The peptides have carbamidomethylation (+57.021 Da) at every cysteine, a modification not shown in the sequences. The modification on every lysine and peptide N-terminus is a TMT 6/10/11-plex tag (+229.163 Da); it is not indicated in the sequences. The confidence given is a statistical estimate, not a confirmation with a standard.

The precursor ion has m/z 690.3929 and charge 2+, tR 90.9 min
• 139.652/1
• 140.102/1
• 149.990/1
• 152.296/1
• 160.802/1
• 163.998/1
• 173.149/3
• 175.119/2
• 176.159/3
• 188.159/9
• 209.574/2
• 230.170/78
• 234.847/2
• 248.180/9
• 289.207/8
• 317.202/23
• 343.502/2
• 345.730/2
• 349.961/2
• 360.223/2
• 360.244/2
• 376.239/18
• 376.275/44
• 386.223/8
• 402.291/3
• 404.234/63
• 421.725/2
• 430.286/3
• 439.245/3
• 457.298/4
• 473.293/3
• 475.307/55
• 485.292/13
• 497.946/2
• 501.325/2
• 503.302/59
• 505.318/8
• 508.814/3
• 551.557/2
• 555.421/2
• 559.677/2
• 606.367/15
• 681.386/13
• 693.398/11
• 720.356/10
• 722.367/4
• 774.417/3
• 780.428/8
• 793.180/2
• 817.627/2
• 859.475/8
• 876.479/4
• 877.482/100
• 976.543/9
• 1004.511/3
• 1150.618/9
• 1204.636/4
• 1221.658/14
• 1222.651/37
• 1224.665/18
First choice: SSVPSSTEK
Confidence: 0.99
Calculated mass: 1378.7710 Da
Explained intensity: 75%
Bond coverage: 8 of 8
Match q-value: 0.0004
Protein match: Mucin-1 (MUC1, P15941)
Protein positions: 43-51
Protein's organism: Homo sapiens
Observed mass: 1378.771 Da
Assigned peaks: 877.482 [y6]; 230.170 [cleaved tag]; 404.234 [b2]; 503.302 [b3]; 475.307 [a3]; 376.275 [y1]; 317.202 [b1]; 376.239 [a2]; 606.367 [y3]; 485.292 [b3-H2O]; 681.386 [prec-H2O²⁺]; 693.398 [y4]; 976.543 [y7]; 289.207 [a1]; 386.223 [b2-H2O]; 780.428 [y5]; 859.475 [y6-H2O]; 505.318 [y2]; 1004.511 [b8]; 439.245 [y6²⁺]; 774.417 [b6]

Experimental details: The sample was obtained from Homo sapiens. Recorded for this sample: material: lung tissue; clinical group: never-smoker lung adenocarcinoma without EGFR or ALK alteration; extract: tryptic peptides, high-pH reversed-phase fraction, global proteome; fraction: 11. Digestion: trypsin. The spectra come from Q Exactive, and fragmentation was by HCD.